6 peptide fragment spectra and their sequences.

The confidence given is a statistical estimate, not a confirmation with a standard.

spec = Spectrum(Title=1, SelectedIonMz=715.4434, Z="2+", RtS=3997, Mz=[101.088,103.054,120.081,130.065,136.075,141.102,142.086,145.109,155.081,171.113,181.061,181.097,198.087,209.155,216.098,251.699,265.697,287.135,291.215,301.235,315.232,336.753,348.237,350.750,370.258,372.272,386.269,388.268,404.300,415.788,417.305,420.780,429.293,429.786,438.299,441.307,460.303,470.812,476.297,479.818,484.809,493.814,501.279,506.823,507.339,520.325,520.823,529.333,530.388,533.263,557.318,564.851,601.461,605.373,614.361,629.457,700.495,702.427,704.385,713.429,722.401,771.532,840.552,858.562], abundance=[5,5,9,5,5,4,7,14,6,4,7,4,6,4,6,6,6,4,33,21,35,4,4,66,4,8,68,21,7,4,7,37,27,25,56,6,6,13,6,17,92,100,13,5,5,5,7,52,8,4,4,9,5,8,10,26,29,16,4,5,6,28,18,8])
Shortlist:
1. (+144.10)-K(+144.10)LVAASQAALGL (0.90)
Backbone bonds with an ion: 9 of 11 | Precursor neutral mass: 1428.872 Da
Fragment ions: cleaved tag = 145.11, y2-H2O = 171.11, internal-SQ-H2O = 198.09, internal-SQ = 216.10, internal-ASQ = 287.14, b1 = 417.31, b6-H2O++ = 420.78, b6++ = 429.79, b7-H2O++ = 484.81, b7++ = 493.81, b8-H2O++ = 520.33, b8-NH3++ = 520.82, b8++ = 529.33, b2 = 530.39, b9++ = 564.85, a3 = 601.46, b3 = 629.46, b4 = 700.50, b5 = 771.53, b6-H2O = 840.55, b6 = 858.56

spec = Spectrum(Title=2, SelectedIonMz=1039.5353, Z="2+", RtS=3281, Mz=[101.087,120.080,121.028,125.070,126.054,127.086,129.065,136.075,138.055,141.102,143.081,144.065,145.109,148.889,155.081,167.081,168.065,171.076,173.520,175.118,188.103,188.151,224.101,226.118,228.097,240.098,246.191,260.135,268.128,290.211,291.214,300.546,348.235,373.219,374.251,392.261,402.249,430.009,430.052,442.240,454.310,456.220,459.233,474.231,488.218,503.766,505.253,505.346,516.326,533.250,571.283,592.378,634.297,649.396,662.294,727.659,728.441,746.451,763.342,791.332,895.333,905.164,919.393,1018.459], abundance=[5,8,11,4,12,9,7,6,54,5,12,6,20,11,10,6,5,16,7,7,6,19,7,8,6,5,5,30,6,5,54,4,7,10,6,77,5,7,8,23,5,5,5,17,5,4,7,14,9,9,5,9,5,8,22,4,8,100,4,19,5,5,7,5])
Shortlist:
1. (+144.10)-DIC(+57.02)EEQVNSLPGSITK(+144.10) (0.99)
Backbone bonds with an ion: 13 of 15 | Precursor neutral mass: 2077.056 Da
Fragment ions: internal-PG-CO = 127.09, cleaved tag = 145.11, internal-PG = 155.08, b1 = 260.14, y1 = 291.21, b2 = 373.22, y2-H2O = 374.25, y2 = 392.26, a3 = 505.25, y3 = 505.35, b3 = 533.25, y4 = 592.38, a4 = 634.30, y5 = 649.40, b4 = 662.29, y6-H2O = 728.44, y6 = 746.45, a5 = 763.34, b5 = 791.33, b6 = 919.39, b7 = 1018.46

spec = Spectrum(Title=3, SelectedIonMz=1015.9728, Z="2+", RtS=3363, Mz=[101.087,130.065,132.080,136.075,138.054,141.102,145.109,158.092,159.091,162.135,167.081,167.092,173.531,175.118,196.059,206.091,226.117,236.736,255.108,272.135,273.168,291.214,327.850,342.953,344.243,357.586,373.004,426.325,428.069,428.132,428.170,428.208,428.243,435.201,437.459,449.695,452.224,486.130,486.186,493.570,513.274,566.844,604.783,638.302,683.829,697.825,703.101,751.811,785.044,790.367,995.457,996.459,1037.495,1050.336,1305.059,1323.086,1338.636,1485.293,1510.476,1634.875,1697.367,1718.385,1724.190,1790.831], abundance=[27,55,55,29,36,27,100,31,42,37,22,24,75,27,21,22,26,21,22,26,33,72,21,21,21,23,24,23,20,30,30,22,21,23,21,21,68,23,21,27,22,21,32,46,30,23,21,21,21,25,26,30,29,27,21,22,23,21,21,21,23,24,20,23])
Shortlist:
1. (+144.10)-QC(+57.02)SK(+144.10)EDGGGWWYNR (0.90)
Backbone bonds with an ion: 5 of 13 | Precursor neutral mass: 2029.931 Da
Fragment ions: Y immonium = 136.08, cleaved tag = 145.11, y1-NH3 = 158.09, W immonium = 159.09, y1 = 175.12, y2-NH3 = 272.14, b1 = 273.17, y3-NH3 = 435.20, y3 = 452.22, y4 = 638.30, b11++ = 790.37, y8 = 995.46, y8 isotope = 996.46

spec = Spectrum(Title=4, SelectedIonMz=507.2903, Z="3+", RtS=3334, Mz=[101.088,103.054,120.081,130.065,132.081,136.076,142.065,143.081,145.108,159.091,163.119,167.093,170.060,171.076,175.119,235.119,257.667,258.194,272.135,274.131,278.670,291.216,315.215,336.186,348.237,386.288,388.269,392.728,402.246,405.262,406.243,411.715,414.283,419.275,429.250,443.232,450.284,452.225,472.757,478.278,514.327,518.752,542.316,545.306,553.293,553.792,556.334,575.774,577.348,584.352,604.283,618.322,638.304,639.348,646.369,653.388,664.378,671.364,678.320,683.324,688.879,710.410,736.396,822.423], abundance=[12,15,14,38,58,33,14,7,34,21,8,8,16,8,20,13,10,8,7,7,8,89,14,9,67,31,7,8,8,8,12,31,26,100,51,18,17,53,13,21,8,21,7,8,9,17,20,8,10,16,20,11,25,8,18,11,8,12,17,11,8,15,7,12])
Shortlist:
1. (+144.10)-IFHELTQTDK(+144.10) (0.90)
Backbone bonds with an ion: 7 of 9 | Precursor neutral mass: 1518.849 Da
Fragment ions: F immonium = 120.08, cleaved tag = 145.11, b1 = 258.19, y1 = 291.22, b4++ = 336.19, b5++ = 392.73, b2 = 405.26, y2 = 406.24, a3 = 514.33, b3 = 542.32, y4-NH3 = 618.32, b4 = 671.36, y5 = 736.40

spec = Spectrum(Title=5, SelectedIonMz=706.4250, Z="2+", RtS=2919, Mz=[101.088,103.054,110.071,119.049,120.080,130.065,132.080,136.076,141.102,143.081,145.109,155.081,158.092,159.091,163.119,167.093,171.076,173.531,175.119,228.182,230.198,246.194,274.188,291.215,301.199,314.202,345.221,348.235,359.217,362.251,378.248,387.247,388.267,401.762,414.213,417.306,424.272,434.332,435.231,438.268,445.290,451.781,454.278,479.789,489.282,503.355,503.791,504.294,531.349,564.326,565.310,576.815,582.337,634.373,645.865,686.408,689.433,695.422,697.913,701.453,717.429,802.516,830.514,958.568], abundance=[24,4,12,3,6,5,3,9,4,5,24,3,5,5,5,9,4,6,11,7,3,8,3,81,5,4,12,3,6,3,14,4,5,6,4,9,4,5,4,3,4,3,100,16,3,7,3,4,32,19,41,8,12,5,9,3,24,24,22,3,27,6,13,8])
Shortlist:
1. (+144.10)-K(+144.10)NWIQYK(+144.10) (0.99)
Backbone bonds with an ion: 6 of 6 | Precursor neutral mass: 1410.835 Da
Fragment ions: Y immonium = 136.08, cleaved tag = 145.11, W immonium = 159.09, y1-NH3 = 274.19, y1 = 291.22, internal-NWI = 414.21, b1 = 417.31, y2 = 454.28, b5++ = 479.79, a2 = 503.36, b2 = 531.35, y3-H2O = 564.33, y3-NH3 = 565.31, y3 = 582.34, a3 = 689.43, y4 = 695.42, p-NH3++ = 697.91, b3 = 717.43, a4 = 802.52, b4 = 830.51, b5 = 958.57

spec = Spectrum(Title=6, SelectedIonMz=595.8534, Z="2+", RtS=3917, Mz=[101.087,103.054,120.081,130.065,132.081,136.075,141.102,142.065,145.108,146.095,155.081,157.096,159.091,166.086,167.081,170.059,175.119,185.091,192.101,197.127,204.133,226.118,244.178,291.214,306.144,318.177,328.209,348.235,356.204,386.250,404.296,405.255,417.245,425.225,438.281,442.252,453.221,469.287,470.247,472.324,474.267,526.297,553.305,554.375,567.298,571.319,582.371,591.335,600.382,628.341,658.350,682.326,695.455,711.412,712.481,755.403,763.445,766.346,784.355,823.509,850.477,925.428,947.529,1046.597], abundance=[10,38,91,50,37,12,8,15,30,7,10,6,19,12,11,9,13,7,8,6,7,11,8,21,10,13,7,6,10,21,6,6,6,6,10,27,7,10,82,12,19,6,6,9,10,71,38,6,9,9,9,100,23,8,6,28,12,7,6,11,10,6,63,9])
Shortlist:
1. (+144.10)-VPSYQALLR (0.90)
Backbone bonds with an ion: 6 of 8 | Precursor neutral mass: 1189.692 Da
Fragment ions: Y immonium = 136.08, cleaved tag = 145.11, y1 = 175.12, b1 = 244.18, y4 = 472.32, y8++ = 474.27, y5 = 600.38, y6 = 763.45, y7 = 850.48, y8 = 947.53

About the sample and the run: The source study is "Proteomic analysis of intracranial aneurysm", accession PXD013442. Sample source (organism): Homo sapiens. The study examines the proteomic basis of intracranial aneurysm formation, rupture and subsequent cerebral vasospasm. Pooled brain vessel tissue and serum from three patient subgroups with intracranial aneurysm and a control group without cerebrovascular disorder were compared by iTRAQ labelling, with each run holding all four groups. The sample: material: brain vessel tissue; groups in itraq mix: control and three intracranial aneurysm subgroups (pooled). Proteolysis: trypsin. Instrument = LTQ Orbitrap; fragmentation = HCD.